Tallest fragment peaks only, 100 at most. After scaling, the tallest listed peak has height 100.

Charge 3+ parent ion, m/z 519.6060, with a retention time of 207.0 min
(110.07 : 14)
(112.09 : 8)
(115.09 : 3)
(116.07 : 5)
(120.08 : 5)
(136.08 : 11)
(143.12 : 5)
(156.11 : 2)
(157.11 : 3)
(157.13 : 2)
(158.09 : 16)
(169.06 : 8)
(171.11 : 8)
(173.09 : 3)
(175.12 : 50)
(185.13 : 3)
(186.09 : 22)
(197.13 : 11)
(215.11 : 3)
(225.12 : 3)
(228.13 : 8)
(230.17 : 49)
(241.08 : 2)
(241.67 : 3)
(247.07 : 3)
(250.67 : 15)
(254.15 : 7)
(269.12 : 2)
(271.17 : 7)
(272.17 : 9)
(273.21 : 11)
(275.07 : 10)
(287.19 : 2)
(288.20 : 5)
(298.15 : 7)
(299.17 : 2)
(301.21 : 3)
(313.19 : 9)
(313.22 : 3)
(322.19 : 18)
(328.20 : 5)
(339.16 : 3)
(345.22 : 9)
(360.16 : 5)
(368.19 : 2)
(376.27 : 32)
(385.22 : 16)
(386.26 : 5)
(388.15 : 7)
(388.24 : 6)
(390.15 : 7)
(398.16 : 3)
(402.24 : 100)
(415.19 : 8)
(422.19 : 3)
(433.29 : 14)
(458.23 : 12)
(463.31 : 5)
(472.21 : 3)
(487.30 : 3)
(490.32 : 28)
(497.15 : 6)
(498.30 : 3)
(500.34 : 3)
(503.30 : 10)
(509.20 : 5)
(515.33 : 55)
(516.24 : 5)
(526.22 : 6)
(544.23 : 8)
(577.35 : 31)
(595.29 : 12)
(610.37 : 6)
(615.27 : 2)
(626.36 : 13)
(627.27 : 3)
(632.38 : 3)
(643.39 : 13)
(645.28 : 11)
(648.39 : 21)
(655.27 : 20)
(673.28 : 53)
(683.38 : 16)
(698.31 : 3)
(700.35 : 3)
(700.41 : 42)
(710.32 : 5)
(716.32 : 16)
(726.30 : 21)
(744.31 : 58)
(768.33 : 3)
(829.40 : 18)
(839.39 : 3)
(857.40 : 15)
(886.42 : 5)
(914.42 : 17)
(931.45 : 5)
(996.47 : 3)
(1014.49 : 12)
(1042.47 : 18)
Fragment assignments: 402.24 is y4, 744.31 is b6, 515.33 is y5, 673.28 is b5, 175.12 is y1, 700.41 is y7, 186.09 is int. GQ, 726.30 is b6-18, 655.27 is b5-18, 829.40 is a7, 1042.47 is b9, 914.42 is b8, 683.38 is y7-17, 385.22 is y4-17, 158.09 is y1-17, 716.32 is a6, 857.40 is b7, 626.36 is y6-17, 643.39 is y6, 1014.49 is a9, 645.28 is a5, 345.22 is y3, 228.13 is int. LGG, 112.09 is Imm-R-17, 171.11 is int. LG, 544.23 is b4, 415.19 is b3, 271.17 is y2-17, 526.22 is b4-18, 143.12 is int. LG-28, 328.20 is y3-17, 288.20 is y2, 516.24 is a4, 886.42 is a8, 398.16 is b3-17, 498.30 is y5-17, 839.39 is b7-18, 157.11 is y1-18, 185.13 is int. AL, 241.08 is b2-18, 157.13 is int. AL-28, 299.17 is int. LGQ
Likeliest peptide: EEREEALGQLGGLR, 99%
Share of listed intensity explained: 60%; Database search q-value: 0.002; Protein: Flagellar associated protein (CHLRE_05g245701v5, A0A2K3DS96); Location: 756-769; Organism: Chlamydomonas reinhardtii; Precursor neutral mass: 1555.796 Da; Order taken from the database: E1-R3

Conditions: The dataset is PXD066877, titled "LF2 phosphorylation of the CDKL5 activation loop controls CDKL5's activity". Sample origin: Chlamydomonas reinhardtii. Conditions of this sample: method: TMT 6-plex, Q Exactive Plus. The protease here was trypsin. The data were collected using HCD fragmentation.